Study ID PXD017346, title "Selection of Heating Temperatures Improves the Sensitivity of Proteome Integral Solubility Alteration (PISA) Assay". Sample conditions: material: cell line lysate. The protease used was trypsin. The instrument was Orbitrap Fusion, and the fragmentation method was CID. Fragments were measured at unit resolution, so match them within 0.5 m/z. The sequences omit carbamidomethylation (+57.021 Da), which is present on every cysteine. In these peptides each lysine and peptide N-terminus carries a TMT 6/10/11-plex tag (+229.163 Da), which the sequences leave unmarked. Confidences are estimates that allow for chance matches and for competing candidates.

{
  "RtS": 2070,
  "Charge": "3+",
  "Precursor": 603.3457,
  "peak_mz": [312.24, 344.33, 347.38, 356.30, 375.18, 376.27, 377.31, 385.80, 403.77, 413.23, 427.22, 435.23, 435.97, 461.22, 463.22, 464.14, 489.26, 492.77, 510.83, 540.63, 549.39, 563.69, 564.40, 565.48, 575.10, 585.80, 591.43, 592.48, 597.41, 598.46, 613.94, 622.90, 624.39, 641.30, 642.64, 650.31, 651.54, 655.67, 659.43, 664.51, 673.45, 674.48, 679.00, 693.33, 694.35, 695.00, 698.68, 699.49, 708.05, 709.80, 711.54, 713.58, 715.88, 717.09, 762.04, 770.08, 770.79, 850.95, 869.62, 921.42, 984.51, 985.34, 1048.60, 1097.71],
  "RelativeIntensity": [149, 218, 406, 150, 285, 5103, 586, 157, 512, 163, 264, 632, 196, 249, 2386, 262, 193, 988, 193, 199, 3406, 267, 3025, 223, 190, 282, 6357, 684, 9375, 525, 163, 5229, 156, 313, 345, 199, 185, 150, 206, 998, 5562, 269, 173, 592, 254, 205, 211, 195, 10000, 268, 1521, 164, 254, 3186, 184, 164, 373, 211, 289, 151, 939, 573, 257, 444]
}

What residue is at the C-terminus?
K (lysine).

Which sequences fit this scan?
1. NPTVEVDLFTSK (0.99)

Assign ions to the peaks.
y1 = 376.27, y2 = 463.22, y3 = 564.40, y4 = 711.54, b1 = 344.33, b4 = 641.30, b6 = 869.62, b7 = 984.51, b7++ = 492.77, b8 = 1097.71, b8++ = 549.39, b9++ = 622.90, b10++ = 673.45, b11++ = 717.09, b10-H2O++ = 664.51, b11-H2O++ = 708.05, p-H2O+++ = 597.41, y1 iso1 = 377.31, y2 iso1 = 464.14, y3 iso1 = 565.48, b7 iso1 = 985.34